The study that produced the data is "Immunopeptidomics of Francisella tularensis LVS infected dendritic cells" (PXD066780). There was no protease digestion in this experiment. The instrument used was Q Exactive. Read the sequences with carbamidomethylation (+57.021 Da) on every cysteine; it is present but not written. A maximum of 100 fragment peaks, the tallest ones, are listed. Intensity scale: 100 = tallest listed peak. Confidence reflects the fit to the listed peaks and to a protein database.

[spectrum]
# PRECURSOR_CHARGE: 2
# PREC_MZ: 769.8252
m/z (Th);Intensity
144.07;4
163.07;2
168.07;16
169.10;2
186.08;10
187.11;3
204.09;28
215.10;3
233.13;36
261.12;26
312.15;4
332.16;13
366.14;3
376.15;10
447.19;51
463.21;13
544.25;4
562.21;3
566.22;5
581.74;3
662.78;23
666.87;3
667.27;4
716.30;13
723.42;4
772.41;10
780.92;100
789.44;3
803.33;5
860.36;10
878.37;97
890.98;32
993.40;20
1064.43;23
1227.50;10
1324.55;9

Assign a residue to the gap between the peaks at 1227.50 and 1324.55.
Observed difference: 97.05. Matching residue: proline (P). Residue mass: 97.05.

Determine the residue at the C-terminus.
Serine, written S.

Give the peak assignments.
566.22 → y5
667.27 → y6
878.37 → y8
993.40 → y9
1064.43 → y10
1227.50 → y11
1324.55 → y12
662.78 → y12++
215.10 → b2
312.15 → b3
860.36 → y8-H2O
187.11 → a2
332.16 → int. PYA
376.15 → int. DPY
447.19 → int. DPYA

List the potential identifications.
- VDPYADPNTCKGDS, probability 99%